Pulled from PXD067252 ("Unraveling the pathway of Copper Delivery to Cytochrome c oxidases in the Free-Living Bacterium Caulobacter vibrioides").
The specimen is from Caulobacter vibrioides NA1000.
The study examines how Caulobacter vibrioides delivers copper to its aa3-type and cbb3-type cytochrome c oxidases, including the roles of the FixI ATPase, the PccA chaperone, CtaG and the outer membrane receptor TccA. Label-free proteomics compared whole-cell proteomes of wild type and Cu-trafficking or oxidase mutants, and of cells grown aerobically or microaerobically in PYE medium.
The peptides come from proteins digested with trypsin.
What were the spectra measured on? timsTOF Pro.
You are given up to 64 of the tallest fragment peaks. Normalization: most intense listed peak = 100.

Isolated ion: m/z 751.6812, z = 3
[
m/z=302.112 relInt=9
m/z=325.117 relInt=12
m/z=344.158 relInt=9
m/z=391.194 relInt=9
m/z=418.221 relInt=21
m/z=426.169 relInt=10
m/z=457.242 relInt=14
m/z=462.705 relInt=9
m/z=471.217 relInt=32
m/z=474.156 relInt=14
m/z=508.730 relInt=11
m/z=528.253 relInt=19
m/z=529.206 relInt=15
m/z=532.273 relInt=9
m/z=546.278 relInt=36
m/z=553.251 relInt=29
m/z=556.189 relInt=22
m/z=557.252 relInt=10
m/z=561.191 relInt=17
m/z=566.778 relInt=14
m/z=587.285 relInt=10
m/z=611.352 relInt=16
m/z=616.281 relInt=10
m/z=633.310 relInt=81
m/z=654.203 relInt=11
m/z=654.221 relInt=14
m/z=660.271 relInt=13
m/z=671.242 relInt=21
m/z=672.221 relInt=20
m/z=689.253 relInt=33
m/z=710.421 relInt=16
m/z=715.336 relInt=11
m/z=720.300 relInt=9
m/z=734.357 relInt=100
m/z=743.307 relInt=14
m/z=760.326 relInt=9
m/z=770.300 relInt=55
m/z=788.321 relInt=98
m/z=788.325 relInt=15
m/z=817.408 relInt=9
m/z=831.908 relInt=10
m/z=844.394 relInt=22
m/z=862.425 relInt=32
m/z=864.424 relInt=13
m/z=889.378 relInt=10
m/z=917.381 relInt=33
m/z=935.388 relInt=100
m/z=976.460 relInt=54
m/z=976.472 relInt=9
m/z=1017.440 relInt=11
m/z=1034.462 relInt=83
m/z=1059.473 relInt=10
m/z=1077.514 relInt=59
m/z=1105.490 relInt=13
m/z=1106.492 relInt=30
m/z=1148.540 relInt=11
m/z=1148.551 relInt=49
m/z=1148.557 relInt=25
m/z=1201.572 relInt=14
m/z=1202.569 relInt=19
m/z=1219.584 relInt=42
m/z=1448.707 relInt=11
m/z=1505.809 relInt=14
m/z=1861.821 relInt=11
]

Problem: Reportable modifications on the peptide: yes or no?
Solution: None to report.

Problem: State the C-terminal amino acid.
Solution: It is arginine (R).

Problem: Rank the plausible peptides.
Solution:
1. QSGDWDVFVAATNQTSQGWR	99%

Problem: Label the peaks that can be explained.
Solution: 302.112 -> internal DW | 344.158 -> internal TNQ | 418.221 -> y3 | 546.278 -> y4 | 616.281 -> y5-NH3 | 633.310 -> y5 | 671.242 -> b6-H2O | 672.221 -> b6-NH3 | 689.253 -> b6 | 734.357 -> y6 | 760.326 -> a7 | 770.300 -> b7-H2O | 788.321 -> b7 | 831.908 -> y15-NH3++ | 844.394 -> y7-H2O | 862.425 -> y7 | 917.381 -> b8-H2O | 935.388 -> b8 | 976.460 -> y8 | 1017.440 -> b9-NH3 | 1034.462 -> b9 | 1077.514 -> y9 | 1105.490 -> b10 | 1148.540 -> y10 | 1201.572 -> y11-H2O | 1202.569 -> y11-NH3 | 1219.584 -> y11 | 1448.707 -> y13-NH3

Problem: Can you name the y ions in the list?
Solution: y3, y4, y5, y6, y7, y8, y9, y10 and y11.

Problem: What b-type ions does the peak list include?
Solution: b6, b7, b8, b9 and b10.